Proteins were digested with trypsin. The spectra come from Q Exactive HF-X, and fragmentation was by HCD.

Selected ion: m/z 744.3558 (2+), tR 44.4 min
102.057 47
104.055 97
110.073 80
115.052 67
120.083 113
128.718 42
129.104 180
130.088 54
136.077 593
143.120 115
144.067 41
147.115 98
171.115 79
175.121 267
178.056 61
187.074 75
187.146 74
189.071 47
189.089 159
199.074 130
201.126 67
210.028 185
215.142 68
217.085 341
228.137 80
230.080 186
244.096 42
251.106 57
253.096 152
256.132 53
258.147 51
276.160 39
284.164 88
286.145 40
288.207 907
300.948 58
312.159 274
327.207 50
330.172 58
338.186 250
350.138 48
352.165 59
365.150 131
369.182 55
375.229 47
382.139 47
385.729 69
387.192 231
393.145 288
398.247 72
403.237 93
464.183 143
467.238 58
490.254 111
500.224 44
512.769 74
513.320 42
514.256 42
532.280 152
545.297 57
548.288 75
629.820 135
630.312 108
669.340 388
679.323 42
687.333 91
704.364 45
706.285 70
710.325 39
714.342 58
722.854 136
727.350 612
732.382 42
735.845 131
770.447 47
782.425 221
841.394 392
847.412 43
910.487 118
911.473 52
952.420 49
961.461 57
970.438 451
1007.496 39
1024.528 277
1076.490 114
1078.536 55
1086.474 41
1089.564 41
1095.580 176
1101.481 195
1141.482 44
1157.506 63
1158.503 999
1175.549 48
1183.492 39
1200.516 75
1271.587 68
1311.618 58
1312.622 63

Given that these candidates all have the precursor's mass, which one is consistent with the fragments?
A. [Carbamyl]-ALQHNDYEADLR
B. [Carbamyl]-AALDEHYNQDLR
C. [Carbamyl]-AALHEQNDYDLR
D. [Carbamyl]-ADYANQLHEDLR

Candidate D.

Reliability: 85%
Fragment matches: 102.057 = imm(E), 110.073 = imm(H), 115.052 = b(1), 136.077 = imm(Y), 175.121 = y(1), 230.080 = b(2), 288.207 = y(2), 350.138 = internal DYA, 365.150 = a(3), 382.139 = internal HED, 393.145 = b(3), 403.237 = y(3), 464.183 = b(4), 512.769 = y(8) 2+, 532.280 = y(4), 548.288 = y(9) 2+, 629.820 = y(10) 2+, 669.340 = y(5), 687.333 = y(11) 2+, 706.285 = b(6), 735.845 = parent-NH3 2+, 782.425 = y(6), 910.487 = y(7), 1007.496 = y(8)-NH3, 1024.528 = y(8), 1078.536 = y(9)-NH3, 1200.516 = b(10)